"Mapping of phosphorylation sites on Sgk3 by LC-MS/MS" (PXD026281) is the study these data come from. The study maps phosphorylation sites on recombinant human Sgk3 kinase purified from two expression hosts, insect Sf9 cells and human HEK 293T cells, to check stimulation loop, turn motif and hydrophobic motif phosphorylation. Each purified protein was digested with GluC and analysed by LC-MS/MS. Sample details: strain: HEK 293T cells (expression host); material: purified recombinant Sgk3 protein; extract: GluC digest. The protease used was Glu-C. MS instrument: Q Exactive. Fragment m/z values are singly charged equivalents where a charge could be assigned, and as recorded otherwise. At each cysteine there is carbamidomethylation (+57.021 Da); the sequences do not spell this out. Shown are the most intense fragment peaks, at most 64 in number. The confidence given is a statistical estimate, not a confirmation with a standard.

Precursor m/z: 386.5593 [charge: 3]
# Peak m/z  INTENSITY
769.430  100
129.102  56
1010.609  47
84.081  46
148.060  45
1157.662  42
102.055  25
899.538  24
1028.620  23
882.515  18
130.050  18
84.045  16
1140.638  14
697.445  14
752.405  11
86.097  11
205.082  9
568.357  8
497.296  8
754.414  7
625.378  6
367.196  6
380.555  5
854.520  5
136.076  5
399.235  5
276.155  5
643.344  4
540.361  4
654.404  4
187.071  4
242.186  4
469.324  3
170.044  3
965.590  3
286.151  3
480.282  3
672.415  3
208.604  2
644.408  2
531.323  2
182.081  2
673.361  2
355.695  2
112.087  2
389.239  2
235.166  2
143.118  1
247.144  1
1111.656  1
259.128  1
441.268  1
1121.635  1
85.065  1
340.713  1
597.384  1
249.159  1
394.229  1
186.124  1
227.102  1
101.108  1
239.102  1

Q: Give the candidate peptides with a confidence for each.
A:
1. REIVRDIKE [99%]

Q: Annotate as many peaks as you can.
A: y1 = 148.060, y2 = 276.155, y3 = 389.239, b2 = 286.151, b3 = 399.235, b5 = 654.404, b6 = 769.430, b7 = 882.515, b8 = 1010.609, y1-H2O = 130.050, y2-NH3 = 259.128, y5-NH3 = 643.344, b6-NH3 = 752.405, b8-NH3^2 = 497.296, a7 = 854.520, parent-H2O^3 = 380.555, parent = 1157.662, int IK = 242.186, E-H2O immonium = 84.045, K-NH3 immonium = 84.081, L/I immonium = 86.097, K immonium = 101.108, E immonium = 102.055, R-NH3 immonium = 112.087

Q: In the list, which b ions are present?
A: b2, b3, b5, b6, b7 and b8.

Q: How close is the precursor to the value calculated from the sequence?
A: The deviation from the calculated m/z of 386.5594 is -0.3 ppm.

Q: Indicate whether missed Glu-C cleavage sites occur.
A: 1, after E2.